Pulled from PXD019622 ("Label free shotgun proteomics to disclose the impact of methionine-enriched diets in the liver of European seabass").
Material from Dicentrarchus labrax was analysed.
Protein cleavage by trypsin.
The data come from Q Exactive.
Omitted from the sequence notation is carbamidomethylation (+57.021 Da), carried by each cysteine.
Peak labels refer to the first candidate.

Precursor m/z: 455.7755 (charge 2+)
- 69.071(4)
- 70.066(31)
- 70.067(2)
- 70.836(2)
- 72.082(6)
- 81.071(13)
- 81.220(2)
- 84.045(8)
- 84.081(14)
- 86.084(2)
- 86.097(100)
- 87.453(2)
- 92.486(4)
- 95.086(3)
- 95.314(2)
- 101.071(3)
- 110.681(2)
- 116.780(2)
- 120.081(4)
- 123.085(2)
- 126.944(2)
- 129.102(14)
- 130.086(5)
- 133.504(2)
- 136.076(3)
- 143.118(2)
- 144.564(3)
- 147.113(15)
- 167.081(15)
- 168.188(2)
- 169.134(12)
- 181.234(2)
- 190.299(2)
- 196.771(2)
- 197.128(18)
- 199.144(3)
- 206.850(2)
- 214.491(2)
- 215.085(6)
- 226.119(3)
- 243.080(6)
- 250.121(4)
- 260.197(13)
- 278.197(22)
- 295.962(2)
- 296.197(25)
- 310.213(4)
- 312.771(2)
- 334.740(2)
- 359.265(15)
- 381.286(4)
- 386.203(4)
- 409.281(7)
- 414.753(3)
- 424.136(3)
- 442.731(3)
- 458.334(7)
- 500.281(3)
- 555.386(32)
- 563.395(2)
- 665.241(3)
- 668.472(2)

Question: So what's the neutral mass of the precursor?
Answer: Taking the proton mass 1.00728 off the m/z and then multiplying by 2 gives 909.536 Da.

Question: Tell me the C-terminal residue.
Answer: K = lysine.

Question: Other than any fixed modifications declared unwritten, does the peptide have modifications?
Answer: Yes, namely cyclisation to pyroglutamate on the N-terminus.

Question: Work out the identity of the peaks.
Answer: 70.066 = imm. P; 72.082 = imm. V; 84.045 = a1; 84.081 = imm. K-NH3; 86.097 = imm. L/I; 101.071 = imm. Q; 129.102 = y1-H2O; 130.086 = y1-NH3; 147.113 = y1; 169.134 = int. PV-CO; 197.128 = int. PV; 199.144 = int. VV; 215.085 = a2; 243.080 = b2; 260.197 = y2; 278.197 = y5²⁺; 296.197 = int. PVV; 310.213 = int. LPV; 334.740 = y6²⁺; 359.265 = y3; 409.281 = int. LPVV; 458.334 = y4; 555.386 = y5; 668.472 = y6

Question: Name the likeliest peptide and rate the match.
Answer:
* (-17.03)-QMLPVVLK, 99%